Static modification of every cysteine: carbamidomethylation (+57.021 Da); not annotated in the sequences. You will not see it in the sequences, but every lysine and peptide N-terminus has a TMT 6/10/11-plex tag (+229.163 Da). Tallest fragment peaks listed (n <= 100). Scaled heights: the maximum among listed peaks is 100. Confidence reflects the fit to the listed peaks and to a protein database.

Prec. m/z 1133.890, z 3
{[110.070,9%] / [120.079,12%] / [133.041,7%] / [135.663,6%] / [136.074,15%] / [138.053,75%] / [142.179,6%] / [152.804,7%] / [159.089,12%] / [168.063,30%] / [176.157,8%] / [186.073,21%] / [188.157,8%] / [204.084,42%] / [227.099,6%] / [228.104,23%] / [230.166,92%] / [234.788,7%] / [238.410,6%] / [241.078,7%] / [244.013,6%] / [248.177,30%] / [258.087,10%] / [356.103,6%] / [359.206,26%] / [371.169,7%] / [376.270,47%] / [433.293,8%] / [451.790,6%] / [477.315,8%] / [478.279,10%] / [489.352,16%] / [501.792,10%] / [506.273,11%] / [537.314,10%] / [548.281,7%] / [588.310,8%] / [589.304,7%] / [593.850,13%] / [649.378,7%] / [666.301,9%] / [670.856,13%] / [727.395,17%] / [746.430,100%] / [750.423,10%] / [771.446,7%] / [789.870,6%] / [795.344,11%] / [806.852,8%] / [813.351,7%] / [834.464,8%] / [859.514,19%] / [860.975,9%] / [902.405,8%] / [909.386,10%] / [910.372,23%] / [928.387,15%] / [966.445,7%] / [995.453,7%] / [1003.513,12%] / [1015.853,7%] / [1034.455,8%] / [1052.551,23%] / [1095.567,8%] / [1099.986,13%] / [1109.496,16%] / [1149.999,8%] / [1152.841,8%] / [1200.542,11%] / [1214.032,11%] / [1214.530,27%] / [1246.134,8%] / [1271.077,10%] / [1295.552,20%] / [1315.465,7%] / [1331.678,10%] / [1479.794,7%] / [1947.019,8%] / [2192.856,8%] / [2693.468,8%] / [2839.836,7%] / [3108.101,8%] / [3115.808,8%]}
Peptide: EFCENLSADCREN(+0.98)VIMTQILPCIK (moderate); alternatively EFCENLSADCRENVIMTQILPCIK with an M+1 precursor (very weak); alternatively EFCEN(+0.98)LSADCRENVIMTQILPCIK (very weak)
Organism: Mus musculus
Observed mass: 3398.648 Da
Interpreted peaks for the leading candidate: 120.079 is F immonium | 133.041 is C(cam) immonium | 230.166 is whole tag | 359.206 is b1+ | 371.169 is int LPC | 376.270 is y1+ | 478.279 is a2+ | 489.352 is y2+ | 506.273 is b2+ | 649.378 is y3+ | 666.301 is b3+ | 746.430 is y4+ | 795.344 is b4+ | 859.514 is y5+ | 909.386 is b5+ | 928.387 is b13++ | 1034.455 is b15++ | 1099.986 is b16++ | 1109.496 is b7+ | 1214.530 is b18++ | 1246.134 is y19++ | 1271.077 is b19++ | 1295.552 is b9+

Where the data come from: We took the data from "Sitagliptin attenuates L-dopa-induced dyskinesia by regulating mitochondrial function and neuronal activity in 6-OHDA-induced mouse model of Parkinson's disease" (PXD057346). Species: Mus musculus. The proteins underwent trypsin digestion. MS/MS on Orbitrap Exploris 240, fragmentation by HCD.